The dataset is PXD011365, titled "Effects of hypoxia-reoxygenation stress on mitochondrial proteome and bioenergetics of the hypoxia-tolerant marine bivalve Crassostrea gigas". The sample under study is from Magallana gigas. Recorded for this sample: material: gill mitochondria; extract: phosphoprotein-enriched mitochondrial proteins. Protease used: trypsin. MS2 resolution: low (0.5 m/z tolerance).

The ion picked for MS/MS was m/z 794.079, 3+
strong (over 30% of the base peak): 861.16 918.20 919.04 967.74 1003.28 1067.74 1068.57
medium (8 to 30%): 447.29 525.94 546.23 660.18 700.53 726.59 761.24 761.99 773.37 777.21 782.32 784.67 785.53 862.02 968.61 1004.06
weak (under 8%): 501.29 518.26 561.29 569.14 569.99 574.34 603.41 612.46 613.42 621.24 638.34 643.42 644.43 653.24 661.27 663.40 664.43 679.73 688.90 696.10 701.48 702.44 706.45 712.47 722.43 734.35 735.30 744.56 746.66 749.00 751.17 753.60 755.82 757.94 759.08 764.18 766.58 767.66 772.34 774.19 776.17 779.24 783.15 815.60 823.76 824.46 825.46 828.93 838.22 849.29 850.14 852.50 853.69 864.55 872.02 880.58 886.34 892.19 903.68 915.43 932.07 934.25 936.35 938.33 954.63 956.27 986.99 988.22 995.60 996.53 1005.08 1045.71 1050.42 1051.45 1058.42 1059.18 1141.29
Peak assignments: 447.29 [b4], 501.29 [y4], 546.23 [b5], 660.18 [b6], 661.27 [b6 M+1], 726.59 [y12^2+], 761.24 [y20^3+], 777.21 [y13^2+], 861.16 [y15^2+], 918.20 [y16^2+], 967.74 [y17^2+], 1003.28 [y18^2+], 1067.74 [y19^2+]
Top hit: VFEAVNPATGFNVEIKYPQEK
Estimated confidence: 99%
Other possibilities: nothing close
Chemical formula: C110H166N26O33
Backbone bonds with an ion: 9 of 20
From protein: Putative glycerophosphodiester phosphodiesterase 5 (CGI_10014938, K1R2E2)
Position in protein: 429-449
Protein's organism: Magallana gigas
Observed mass: 2379.215 Da